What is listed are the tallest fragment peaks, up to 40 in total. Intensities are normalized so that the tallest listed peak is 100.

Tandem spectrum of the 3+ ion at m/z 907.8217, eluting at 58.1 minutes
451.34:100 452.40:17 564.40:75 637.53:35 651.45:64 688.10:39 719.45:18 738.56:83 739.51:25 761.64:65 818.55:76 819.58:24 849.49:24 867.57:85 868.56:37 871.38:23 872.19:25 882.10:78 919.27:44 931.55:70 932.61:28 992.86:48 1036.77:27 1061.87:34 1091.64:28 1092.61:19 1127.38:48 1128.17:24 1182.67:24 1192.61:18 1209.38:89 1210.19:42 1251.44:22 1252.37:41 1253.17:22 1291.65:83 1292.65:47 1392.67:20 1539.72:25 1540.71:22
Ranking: {"(itraq8)-GQTQVLC(cam)TVTFDSLESSIK(itraq8)": "very strong"}
Modifications: an iTRAQ 8-plex tag on the N-terminus, carbamidomethylation on C7 and an iTRAQ 8-plex tag on K19
Chemical formula: C104[13C]14H197N29[15N]2O39S
Error: -3.1 ppm
Bonds covered: 14 of 18
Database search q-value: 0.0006
Source protein: Polyribonucleotide nucleotidyltransferase 1, mitochondrial (Pnpt1, G3V6G7)
Residues: 389-407
Order not shown by the fragments: G1-Q4, D12-S13
Assignments:
451.34 y1
867.57 y5
738.56 y4
1291.65 b9
818.55 b5
564.40 y2
931.55 b6
761.64 b11-H2O²⁺
651.45 y3
1127.38 b18-H2O²⁺
992.86 b15²⁺
1292.65 b9 M+1
919.27 b14-H2O²⁺
688.10 b10-H2O²⁺
868.56 y5 M+1
637.53 b9-H2O²⁺
932.61 b6 M+1
1091.64 b7
1539.72 b11
739.51 y4 M+1
819.58 b5 M+1
1182.67 y8
849.49 y5-H2O
871.38 b13²⁺
1540.71 b11 M+1
1392.67 b10
1092.61 b7 M+1
719.45 b4
1192.61 b8
452.40 y1 M+1

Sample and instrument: The specimen is from Rattus rattus. Proteins were digested with trypsin. The peptide ions were fragmented by CID; the mass spectrometer was LTQ Orbitrap Velos. MS2 resolution: low (0.5 m/z tolerance).